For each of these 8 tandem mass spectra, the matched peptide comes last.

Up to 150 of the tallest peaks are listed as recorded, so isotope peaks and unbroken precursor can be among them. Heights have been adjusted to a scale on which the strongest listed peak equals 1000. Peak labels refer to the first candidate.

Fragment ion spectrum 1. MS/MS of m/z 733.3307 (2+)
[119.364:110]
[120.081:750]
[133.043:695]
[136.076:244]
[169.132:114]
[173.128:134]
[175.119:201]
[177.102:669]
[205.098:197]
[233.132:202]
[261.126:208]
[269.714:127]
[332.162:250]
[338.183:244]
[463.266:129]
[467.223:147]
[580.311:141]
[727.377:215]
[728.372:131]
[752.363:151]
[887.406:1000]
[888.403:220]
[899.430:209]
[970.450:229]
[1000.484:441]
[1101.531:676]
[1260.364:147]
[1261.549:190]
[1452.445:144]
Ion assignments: 120.081 [imm. F]; 133.043 [imm. C(cam)]; 136.076 [imm. Y]; 175.119 [y1]; 177.102 [a2]; 205.098 [b2]; 338.183 [y2]; 467.223 [y3]; 580.311 [y4]; 727.377 [y5]; 887.406 [y6]; 888.403 [y6 13C]; 1000.484 [y7]; 1101.531 [y8]; 1261.549 [y9]
What it could be:
1) GFC(cam)TLC(cam)FIEYR [99%]
Mods: carbamidomethylation on C3 and carbamidomethylation on C6; Chemical formula: C66H96N16O18S2

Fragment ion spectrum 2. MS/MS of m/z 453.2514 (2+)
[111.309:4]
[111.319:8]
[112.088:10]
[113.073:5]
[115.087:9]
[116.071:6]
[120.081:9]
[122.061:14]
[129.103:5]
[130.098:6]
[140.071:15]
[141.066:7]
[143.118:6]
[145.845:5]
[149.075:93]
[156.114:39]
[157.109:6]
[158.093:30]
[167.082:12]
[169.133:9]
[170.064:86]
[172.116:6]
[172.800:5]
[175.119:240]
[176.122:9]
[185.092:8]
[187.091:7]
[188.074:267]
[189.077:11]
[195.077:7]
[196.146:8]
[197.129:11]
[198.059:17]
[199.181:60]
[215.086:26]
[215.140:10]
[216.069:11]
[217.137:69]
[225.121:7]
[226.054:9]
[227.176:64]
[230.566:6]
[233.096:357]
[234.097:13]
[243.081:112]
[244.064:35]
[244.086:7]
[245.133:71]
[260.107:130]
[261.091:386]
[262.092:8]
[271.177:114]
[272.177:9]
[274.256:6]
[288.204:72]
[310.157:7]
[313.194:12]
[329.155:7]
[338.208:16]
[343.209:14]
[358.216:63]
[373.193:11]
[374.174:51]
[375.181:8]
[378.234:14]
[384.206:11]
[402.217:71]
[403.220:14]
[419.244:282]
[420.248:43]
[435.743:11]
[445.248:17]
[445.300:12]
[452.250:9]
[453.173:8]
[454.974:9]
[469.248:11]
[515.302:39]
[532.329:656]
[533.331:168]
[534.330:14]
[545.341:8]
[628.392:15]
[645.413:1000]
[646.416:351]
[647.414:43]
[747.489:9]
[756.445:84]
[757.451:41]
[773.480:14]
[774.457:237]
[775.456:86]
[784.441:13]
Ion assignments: 112.088 [imm. R-NH3]; 157.109 [y1-H2O]; 158.093 [y1-NH3]; 175.119 [y1]; 176.122 [y1 13C]; 199.181 [IL-CO internal]; 217.137 [LM-CO internal]; 227.176 [IL internal]; 233.096 [a2]; 234.097 [a2 13C]; 243.081 [b2-H2O]; 244.064 [b2-NH3]; 244.086 [b2-H2O 13C]; 245.133 [LM internal]; 261.091 [b2]; 262.092 [b2 13C]; 271.177 [y2-NH3]; 272.177 [y2-NH3 13C]; 288.204 [y2]; 358.216 [ILM internal]; 374.174 [b3]; 402.217 [y3-NH3]; 403.220 [y3-NH3 13C]; 419.244 [y3]; 420.248 [y3 13C]; 469.248 [b4-H2O]; 515.302 [y4-NH3]; 532.329 [y4]; 533.331 [y4 13C]; 534.330 [y4 13C2]; 628.392 [y5-NH3]; 645.413 [y5]; 646.416 [y5 13C]; 647.414 [y5 13C2]; 774.457 [y6]; 775.456 [y6 13C]
What it could be:
1) MQ(deam)ILMIR [99%]
Mods: deamidation on Q2; Chemical formula: C39H72N10O10S2

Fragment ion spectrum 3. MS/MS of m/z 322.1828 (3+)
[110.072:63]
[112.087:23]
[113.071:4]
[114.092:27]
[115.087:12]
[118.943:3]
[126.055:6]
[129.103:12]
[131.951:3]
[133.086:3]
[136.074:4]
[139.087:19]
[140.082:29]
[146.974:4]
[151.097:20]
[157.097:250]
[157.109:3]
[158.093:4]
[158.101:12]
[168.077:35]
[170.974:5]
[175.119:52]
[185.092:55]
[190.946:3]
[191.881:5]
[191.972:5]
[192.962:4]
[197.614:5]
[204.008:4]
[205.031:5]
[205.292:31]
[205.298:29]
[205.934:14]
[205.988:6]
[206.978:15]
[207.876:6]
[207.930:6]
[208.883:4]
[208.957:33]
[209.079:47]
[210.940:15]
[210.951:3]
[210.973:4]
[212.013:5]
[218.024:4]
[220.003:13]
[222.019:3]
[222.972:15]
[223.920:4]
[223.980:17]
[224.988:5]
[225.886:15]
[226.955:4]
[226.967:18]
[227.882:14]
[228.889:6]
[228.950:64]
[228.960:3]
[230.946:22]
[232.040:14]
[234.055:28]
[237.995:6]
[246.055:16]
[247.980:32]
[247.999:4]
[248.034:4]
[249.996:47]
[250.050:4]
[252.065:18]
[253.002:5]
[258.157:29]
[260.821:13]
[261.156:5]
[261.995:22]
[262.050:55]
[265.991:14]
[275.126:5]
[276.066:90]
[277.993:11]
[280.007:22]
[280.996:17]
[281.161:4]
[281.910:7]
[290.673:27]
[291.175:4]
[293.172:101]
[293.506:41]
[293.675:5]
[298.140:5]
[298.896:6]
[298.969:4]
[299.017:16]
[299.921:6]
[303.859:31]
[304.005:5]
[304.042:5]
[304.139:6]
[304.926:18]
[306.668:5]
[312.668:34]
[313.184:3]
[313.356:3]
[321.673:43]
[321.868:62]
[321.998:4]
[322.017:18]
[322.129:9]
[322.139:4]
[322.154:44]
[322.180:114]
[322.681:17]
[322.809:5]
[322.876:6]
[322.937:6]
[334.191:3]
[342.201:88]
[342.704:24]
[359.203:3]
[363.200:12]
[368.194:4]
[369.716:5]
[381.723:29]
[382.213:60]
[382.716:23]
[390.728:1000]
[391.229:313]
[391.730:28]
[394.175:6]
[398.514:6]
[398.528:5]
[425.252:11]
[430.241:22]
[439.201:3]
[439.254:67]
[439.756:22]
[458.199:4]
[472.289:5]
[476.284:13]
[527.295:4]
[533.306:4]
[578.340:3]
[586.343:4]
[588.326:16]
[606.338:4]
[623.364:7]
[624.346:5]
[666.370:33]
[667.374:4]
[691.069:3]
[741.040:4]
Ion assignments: 112.087 [imm. R-NH3]; 157.097 [a2]; 157.109 [y1-H2O]; 158.093 [y1-NH3]; 158.101 [a2 13C]; 175.119 [y1]; 185.092 [b2]; 260.821 [y7+++]; 261.156 [y7+++ 13C]; 293.172 [y8+++]; 293.506 [y8+++ 13C]; 322.180 [precursor+++]; 342.201 [y6++]; 342.704 [y6++ 13C]; 359.203 [y3]; 381.723 [y7-H2O++]; 382.213 [y7-NH3++]; 382.716 [y7-NH3++ 13C]; 390.728 [y7++]; 391.229 [y7++ 13C]; 391.730 [y7++ 13C2]; 430.241 [y4]; 439.254 [y8++]; 439.756 [y8++ 13C]; 578.340 [a6]; 586.343 [y5]; 588.326 [b6-H2O]; 606.338 [b6]; 666.370 [y6-NH3]; 667.374 [y6-NH3 13C]
What it could be:
1) SPPPRAPSR [99%]
Mods: none; Chemical formula: C41H69N15O12

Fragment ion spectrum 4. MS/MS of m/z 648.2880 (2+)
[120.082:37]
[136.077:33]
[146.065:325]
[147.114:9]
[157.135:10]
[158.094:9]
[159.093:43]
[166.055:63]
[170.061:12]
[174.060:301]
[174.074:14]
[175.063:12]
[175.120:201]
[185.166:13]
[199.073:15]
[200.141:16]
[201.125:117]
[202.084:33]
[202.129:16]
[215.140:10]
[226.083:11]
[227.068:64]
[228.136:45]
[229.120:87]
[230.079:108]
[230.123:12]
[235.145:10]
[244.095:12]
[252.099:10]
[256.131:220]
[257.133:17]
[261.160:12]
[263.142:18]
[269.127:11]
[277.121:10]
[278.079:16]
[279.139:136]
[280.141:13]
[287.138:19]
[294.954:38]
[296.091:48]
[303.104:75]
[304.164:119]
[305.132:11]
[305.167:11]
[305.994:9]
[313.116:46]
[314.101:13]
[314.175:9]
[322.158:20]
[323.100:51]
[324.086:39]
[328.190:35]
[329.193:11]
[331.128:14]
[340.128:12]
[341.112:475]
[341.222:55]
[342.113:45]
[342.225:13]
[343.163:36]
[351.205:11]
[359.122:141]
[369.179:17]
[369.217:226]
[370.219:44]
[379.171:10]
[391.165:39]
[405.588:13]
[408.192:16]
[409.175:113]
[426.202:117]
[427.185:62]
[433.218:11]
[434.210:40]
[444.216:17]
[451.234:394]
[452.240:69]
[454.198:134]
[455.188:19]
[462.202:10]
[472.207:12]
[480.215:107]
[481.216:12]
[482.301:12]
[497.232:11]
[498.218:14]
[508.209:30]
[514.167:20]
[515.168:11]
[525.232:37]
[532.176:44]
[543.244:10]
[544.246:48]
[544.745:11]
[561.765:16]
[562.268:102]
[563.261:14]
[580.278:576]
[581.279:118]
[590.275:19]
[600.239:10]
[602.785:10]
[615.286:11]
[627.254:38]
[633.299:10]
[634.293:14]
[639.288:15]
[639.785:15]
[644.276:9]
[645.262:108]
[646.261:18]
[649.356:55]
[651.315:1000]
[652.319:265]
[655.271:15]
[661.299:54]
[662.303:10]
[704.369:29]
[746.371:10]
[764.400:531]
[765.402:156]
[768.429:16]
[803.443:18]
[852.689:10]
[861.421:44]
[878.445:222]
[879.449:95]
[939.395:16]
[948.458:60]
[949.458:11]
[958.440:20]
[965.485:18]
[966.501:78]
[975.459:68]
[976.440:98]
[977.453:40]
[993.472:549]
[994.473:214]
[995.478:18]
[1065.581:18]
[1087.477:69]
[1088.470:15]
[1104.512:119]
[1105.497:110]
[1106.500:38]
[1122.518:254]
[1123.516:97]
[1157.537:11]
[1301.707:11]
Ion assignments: 120.082 [imm. F]; 158.094 [y1-NH3]; 175.120 [y1]; 200.141 [NL-CO internal]; 226.083 [EN-H2O internal]; 228.136 [NL internal]; 244.095 [EN internal]; 277.121 [EF internal]; 287.138 [y2-NH3]; 304.164 [y2]; 305.167 [y2 13C]; 314.175 [LAE internal]; 433.218 [y3-H2O]; 434.210 [y3-NH3]; 451.234 [y3]; 452.240 [y3 13C]; 562.268 [y4-H2O]; 580.278 [y4]; 581.279 [y4 13C]; 633.299 [y5-H2O]; 634.293 [y5-NH3]; 639.288 [precursor-H2O++]; 639.785 [precursor-NH3++]; 651.315 [y5]; 652.319 [y5 13C]; 764.400 [y6]; 765.402 [y6 13C]; 861.421 [y7-NH3]; 878.445 [y7]; 879.449 [y7 13C]; 975.459 [y8-NH3]; 1104.512 [y9-NH3]
What it could be:
1) (carb)-MENNLAEFER [90%]
Mods: carbamylation on the N-terminus; Chemical formula: C53H82N16O20S

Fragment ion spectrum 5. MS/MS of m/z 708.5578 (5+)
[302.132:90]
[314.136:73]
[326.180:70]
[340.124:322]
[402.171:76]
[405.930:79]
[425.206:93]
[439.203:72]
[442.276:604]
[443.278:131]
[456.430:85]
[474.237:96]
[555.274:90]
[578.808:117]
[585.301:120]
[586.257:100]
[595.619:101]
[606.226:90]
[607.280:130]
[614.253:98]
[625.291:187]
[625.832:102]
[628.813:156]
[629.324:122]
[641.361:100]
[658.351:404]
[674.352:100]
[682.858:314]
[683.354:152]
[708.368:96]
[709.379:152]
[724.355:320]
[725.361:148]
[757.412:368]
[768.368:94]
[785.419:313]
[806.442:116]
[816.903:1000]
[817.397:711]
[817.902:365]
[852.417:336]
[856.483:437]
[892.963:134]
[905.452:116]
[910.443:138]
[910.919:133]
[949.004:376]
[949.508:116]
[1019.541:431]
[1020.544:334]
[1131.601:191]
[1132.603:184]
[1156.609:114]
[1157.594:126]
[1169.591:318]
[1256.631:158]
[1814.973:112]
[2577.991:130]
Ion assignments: 340.124 [b3]; 442.276 [y4]; 443.278 [y4 13C]; 474.237 [y12+++]; 578.808 [y10++]; 607.280 [b6-H2O]; 614.253 [PDTYH internal]; 625.291 [b6]; 625.832 [b12++]; 658.351 [y6]; 674.352 [b13-NH3++]; 682.858 [b13++]; 683.354 [b13++ 13C]; 724.355 [b7]; 725.361 [b7 13C]; 757.412 [y7]; 768.368 [y13++]; 816.903 [y14++]; 852.417 [y15++]; 856.483 [y8]; 1019.541 [y9]; 1020.544 [y9 13C]; 1156.609 [y10]
What it could be:
1) DSHLTAVGKLLDNLNQDAPDTYHYVVSEPLGR via the M+1 peak [85%]
2) none of these [15%]
Mods: none; Chemical formula: C155H241N43O52

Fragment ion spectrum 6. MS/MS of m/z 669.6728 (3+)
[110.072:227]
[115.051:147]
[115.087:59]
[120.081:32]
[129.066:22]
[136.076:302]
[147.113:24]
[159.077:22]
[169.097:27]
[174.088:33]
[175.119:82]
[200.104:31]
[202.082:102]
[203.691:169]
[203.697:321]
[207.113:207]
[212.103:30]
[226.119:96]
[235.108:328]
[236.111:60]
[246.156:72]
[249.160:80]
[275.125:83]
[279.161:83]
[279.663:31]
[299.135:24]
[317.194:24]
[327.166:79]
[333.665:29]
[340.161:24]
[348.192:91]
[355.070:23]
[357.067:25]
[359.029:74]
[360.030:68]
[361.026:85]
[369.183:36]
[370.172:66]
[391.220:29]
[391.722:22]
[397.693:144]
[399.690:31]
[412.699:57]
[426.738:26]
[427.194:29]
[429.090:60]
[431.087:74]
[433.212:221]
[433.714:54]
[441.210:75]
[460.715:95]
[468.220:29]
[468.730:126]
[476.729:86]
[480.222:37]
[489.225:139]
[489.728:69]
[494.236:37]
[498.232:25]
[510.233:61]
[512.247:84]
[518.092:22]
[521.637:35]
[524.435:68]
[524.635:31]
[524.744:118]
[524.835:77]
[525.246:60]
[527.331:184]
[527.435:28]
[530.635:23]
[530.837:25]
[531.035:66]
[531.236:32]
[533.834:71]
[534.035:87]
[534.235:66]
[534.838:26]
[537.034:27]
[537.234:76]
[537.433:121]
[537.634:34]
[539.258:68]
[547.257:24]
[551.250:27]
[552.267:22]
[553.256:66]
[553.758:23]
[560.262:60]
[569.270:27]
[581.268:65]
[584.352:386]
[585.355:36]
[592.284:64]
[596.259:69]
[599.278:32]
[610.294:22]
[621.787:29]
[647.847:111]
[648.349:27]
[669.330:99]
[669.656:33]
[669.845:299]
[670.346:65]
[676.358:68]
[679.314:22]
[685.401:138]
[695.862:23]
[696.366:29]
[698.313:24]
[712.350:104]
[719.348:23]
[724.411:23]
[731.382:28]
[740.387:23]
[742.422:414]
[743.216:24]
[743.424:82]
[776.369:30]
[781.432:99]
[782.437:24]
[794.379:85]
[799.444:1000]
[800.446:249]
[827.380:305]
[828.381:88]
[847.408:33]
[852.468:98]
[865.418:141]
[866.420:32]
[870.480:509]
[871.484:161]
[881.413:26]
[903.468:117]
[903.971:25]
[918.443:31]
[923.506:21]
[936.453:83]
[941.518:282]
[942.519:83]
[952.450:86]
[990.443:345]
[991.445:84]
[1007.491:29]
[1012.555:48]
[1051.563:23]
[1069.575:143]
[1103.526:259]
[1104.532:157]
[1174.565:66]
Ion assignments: 115.051 [b1]; 174.088 [a2]; 175.119 [y1]; 200.104 [AGA internal]; 202.082 [b2]; 212.103 [GGP internal]; 226.119 [PAG internal]; 246.156 [y2]; 299.135 [b3]; 317.194 [y3]; 327.166 [PAGT internal]; 370.172 [b4]; 391.220 [y9-H2O++]; 391.722 [y9-H2O++ 13C]; 426.738 [y10-H2O++]; 427.194 [b5]; 510.233 [b6-H2O]; 527.331 [y5]; 581.268 [b7-H2O]; 584.352 [y6]; 585.355 [y6 13C]; 599.278 [b7]; 647.847 [y16++]; 648.349 [y16++ 13C]; 676.358 [y17++]; 685.401 [y7]; 695.862 [y18-H2O++]; 696.366 [y18-H2O++ 13C]; 724.411 [y8-H2O]; 731.382 [y19-H2O++]; 740.387 [y19++]; 742.422 [y8]; 743.424 [y8 13C]; 781.432 [y9-H2O]; 782.437 [y9-H2O 13C]; 799.444 [y9]; 800.446 [y9 13C]; 852.468 [y10-H2O]; 870.480 [y10]; 871.484 [y10 13C]; 903.468 [y23++]; 903.971 [y23++ 13C]; 923.506 [y11-H2O]; 941.518 [y11]; 942.519 [y11 13C]; 1012.555 [y12]; 1051.563 [y13-H2O]; 1069.575 [y13]
What it could be:
1) (carb)-ASPAGTAGGPGAGAAAGGTGPLAAR [99%]
Mods: carbamylation on the N-terminus; Chemical formula: C82H135N29O30

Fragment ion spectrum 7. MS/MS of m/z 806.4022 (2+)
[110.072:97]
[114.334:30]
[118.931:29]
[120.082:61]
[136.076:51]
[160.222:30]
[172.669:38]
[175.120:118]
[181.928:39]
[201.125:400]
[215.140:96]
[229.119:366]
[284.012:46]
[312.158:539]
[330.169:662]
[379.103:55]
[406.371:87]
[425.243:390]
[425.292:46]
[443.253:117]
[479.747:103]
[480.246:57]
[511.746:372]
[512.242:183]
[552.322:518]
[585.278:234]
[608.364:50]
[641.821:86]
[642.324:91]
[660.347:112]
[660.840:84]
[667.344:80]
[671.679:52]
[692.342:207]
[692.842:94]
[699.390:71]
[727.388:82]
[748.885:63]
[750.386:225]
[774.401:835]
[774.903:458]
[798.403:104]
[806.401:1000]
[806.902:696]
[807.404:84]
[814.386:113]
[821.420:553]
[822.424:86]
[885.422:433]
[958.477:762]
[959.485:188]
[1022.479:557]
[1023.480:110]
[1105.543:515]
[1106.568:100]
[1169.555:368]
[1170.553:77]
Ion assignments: 110.072 [imm. H]; 120.082 [imm. F]; 136.076 [imm. Y]; 175.120 [y1]; 201.125 [a2]; 215.140 [IT internal]; 229.119 [b2]; 312.158 [b3-H2O]; 330.169 [b3]; 425.243 [b4-H2O]; 443.253 [b4]; 479.747 [y8-CH4SO++]; 480.246 [y8-CH4SO++ 13C]; 511.746 [y8++]; 552.322 [y4]; 585.278 [y9++]; 641.821 [y10++]; 642.324 [y10++ 13C]; 660.347 [y11-CH4SO++]; 667.344 [y5]; 692.342 [y11++]; 692.842 [y11++ 13C]; 699.390 [a6]; 727.388 [b6]; 748.885 [y12++]; 750.386 [y6-CH4SO]; 774.401 [precursor-CH4SO++]; 774.903 [precursor-CH4SO++ 13C]; 798.403 [b7]; 806.401 [precursor++]; 806.902 [precursor++ 13C]; 807.404 [precursor++ 13C2]; 814.386 [y6]; 821.420 [y7-CH4SO]; 822.424 [y7-CH4SO 13C]; 885.422 [y7]; 958.477 [y8-CH4SO]; 959.485 [y8-CH4SO 13C]; 1022.479 [y8]; 1023.480 [y8 13C]; 1105.543 [y9-CH4SO]; 1169.555 [y9]; 1170.553 [y9 13C]
What it could be:
1) DITLFHAM(ox)DTLYR [99%]
Mods: oxidation on M8; Chemical formula: C72H110N18O22S

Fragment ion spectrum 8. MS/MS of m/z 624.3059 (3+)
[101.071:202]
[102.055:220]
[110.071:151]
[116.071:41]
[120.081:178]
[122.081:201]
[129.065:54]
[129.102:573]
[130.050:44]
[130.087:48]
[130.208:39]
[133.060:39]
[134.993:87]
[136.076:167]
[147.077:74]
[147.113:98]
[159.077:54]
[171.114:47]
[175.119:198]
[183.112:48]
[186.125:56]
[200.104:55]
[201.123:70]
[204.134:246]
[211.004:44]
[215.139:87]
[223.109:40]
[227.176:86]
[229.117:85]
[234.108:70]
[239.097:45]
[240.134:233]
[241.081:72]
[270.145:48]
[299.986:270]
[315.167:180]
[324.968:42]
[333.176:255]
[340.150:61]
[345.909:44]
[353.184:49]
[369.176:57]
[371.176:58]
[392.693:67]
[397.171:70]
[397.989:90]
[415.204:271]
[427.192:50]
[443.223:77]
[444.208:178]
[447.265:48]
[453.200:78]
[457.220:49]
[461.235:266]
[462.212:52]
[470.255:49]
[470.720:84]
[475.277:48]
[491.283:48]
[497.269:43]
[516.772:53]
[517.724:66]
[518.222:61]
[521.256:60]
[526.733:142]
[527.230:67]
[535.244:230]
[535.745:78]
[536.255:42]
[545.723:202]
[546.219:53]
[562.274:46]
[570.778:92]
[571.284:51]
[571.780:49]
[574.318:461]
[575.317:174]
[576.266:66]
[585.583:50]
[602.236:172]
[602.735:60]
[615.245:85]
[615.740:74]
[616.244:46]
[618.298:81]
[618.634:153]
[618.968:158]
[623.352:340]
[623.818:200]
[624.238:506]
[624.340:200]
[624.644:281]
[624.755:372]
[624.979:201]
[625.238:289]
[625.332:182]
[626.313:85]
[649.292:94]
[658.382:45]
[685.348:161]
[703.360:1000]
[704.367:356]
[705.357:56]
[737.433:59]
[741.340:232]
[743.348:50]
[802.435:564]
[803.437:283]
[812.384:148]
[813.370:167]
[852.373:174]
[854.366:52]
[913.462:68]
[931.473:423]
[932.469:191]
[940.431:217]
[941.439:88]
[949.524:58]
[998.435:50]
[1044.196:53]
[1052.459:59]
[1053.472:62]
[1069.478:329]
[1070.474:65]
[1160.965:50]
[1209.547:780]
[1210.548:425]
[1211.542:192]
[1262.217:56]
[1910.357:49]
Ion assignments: 101.071 [imm. Q]; 102.055 [imm. E]; 129.102 [y1-H2O]; 130.087 [y1-NH3]; 147.113 [y1]; 186.125 [y2-H2O]; 200.104 [AQ internal]; 201.123 [EV-CO internal]; 204.134 [y2]; 223.109 [b2-NH3]; 229.117 [EV internal]; 240.134 [b2]; 315.167 [y3-H2O]; 333.176 [y3]; 369.176 [b3]; 371.176 [b6++]; 443.223 [y4-H2O]; 444.208 [y4-NH3]; 461.235 [y4]; 462.212 [b8-NH3++]; 470.720 [b8++]; 497.269 [b4]; 526.733 [b9-NH3++]; 527.230 [b9-NH3++ 13C]; 535.244 [b9++]; 535.745 [b9++ 13C]; 574.318 [y5]; 575.317 [y5 13C]; 576.266 [b10-NH3++]; 618.298 [precursor-H2O+++]; 618.634 [precursor-NH3+++]; 618.968 [precursor-NH3+++ 13C]; 626.313 [b5]; 649.292 [b11++]; 685.348 [y6-H2O]; 703.360 [y6]; 704.367 [y6 13C]; 741.340 [b6]; 802.435 [y7]; 803.437 [y7 13C]; 812.384 [b7]; 913.462 [y8-H2O]; 931.473 [y8]; 932.469 [y8 13C]; 940.431 [b8]; 941.439 [b8 13C]; 1052.459 [b9-NH3]; 1053.472 [b9-NH3 13C]; 1069.478 [b9]; 1070.474 [b9 13C]
What it could be:
1) (pyro)-QKEKEDAQEVELQEGK [99%]
Mods: cyclisation to pyroglutamate on the N-terminus; Chemical formula: C78H127N21O32

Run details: Source organism: Homo sapiens. Proteins were cut into peptides with trypsin. Fragmentation by HCD.